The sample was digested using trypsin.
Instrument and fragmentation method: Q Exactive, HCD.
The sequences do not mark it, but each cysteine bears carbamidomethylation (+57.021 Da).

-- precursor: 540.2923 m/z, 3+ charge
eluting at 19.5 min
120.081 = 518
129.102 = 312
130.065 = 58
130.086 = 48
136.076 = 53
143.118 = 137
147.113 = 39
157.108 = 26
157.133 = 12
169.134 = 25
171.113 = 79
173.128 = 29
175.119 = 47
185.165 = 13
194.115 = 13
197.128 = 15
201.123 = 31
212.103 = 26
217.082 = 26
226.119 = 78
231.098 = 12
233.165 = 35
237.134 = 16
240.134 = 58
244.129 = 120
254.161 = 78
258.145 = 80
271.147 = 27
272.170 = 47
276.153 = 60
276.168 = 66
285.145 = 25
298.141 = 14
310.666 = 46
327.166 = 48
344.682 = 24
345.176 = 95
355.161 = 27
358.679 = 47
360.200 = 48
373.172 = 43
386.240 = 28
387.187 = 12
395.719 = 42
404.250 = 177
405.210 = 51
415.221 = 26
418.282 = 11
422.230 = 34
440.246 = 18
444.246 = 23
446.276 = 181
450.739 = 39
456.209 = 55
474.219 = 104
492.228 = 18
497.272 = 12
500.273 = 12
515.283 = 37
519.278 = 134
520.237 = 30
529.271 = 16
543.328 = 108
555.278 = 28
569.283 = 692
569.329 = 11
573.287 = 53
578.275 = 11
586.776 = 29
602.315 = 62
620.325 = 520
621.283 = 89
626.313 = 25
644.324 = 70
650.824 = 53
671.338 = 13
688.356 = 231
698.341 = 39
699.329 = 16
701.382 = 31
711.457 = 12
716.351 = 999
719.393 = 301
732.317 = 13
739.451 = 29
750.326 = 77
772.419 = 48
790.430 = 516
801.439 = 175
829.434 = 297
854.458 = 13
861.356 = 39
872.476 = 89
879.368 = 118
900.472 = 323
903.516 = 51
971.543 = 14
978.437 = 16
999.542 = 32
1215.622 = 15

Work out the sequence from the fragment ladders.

Precursor neutral mass is 1617.855 Da (m/z 540.2923, charge state 3+).

Here is the y series, read from the C-terminus and starting from water plus a proton (19.018):
y1 147.113: +128.095 = K
y2 276.153: +129.040 = E
y3 404.250: +128.097 = K
y4 519.278: +115.028 = D
y5 620.325: +101.047 = T
y6 719.393: +99.068 = V
y7 790.430: +71.037 = A
y8 903.516: +113.086 = L/I
Subtracting the last y ion from MH+: 715.35 = a stretch that the mass alone does not identify

Here is the b series, read from the N-terminus and starting from a proton (1.007):
b2 254.161: +253.154 = possibly P + R
b4 569.283: +315.122 = possibly E + W
b5 716.351: +147.068 = F
b6 829.434: +113.083 = L/I
b7 900.472: +71.038 = A
b8 999.542: +99.070 = V
b10 1215.622: +216.080 = possibly D + T, or E + S
Subtract the last b ion from the whole peptide (MH+, less water): 385.23 = a stretch that the mass alone does not identify

Together the steps give <gap 253.154><gap 315.122>FLAVTDKEK, with each open stretch written as its mass. L stands for leucine or isoleucine, which have the same mass.

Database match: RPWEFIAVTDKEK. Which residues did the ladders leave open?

253.154 Da is RP, whose residues add up to 253.154.
315.122 Da is WE, whose residues add up to 315.122.
The peptide's calculated mass is 1617.851 Da.

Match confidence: 99%
Annotation: 120.08: imm F; 129.10: y1-H2O; 130.09: y1-NH3; 143.12: internal AV-CO; 147.11: y1; 171.11: internal AV; 173.13: internal VT-CO; 194.12: y3-NH3++; 201.12: internal VT; 217.08: internal TD; 237.13: b2-NH3; 244.13: internal DK; 254.16: b2; 258.15: y2-H2O; 276.15: y2; 285.15: b4++; 310.67: y5++; 327.17: internal TDK-H2O; 345.18: internal TDK; 355.16: internal DKE-H2O; 358.68: b5++; 360.20: y6++; 373.17: internal DKE; 386.24: y3-H2O; 387.19: internal AVTD; 395.72: y7++; 404.25: y3; 415.22: b6++; 422.23: b3-H2O; 444.25: internal VTDK; 450.74: b7++; 474.22: internal TDKE; 500.27: b8++; 519.28: y4; 569.28: b4; 602.32: y5-H2O; 620.33: y5; 688.36: a5; 698.34: b5-H2O; 699.33: b5-NH3; 701.38: y6-H2O; 716.35: b5; 719.39: y6; 772.42: y7-H2O; 790.43: y7; 801.44: a6; 829.43: b6; 872.48: a7; 900.47: b7; 903.52: y8; 971.54: a8; 999.54: b8; 1215.62: b10